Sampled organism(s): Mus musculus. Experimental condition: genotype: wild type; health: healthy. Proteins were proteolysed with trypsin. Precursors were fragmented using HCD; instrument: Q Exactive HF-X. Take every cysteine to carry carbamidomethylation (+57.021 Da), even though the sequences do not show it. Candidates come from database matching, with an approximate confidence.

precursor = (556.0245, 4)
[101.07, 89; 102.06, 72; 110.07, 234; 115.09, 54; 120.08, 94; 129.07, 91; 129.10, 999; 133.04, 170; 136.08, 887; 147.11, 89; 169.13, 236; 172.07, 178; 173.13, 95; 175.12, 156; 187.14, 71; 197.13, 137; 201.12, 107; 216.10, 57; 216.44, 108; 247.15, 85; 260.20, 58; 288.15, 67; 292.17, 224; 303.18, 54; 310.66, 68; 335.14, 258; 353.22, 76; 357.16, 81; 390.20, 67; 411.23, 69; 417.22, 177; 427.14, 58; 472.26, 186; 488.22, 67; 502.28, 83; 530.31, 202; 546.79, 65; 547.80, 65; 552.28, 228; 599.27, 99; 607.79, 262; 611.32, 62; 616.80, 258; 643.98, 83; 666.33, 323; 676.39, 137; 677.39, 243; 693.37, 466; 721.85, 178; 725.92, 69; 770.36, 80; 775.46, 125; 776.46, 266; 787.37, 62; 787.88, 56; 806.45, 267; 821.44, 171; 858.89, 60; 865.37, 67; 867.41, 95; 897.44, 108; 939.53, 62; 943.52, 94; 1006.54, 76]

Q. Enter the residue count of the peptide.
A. Its length is 17 residues.

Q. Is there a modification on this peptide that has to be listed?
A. No modifications to list.

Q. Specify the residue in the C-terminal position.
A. R = arginine.

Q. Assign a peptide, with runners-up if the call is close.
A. YKPVCNQVECHLYLNQR (prob. 99%)

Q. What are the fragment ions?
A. immonium Y (136.08); y5 (693.37); y10++ (666.33); y6 (806.45); y9-H2O++ (607.79); y9++ (616.80); internal-PV-CO (169.13); immonium H (110.07); y8++ (552.28); b2 (292.17); y4 (530.31); y7++ (472.26); y11-NH3++ (721.85); y3 (417.22); immonium C(cam) (133.04); y1 (175.12); internal-PV (197.13); internal-PVCNQ (599.27); y13++ (867.41); immonium Q (101.07); y15+++ (643.98); internal-PVC (357.16); immonium E (102.06); y13-NH3++ (858.89); internal-ECH (427.14); y2 (303.18)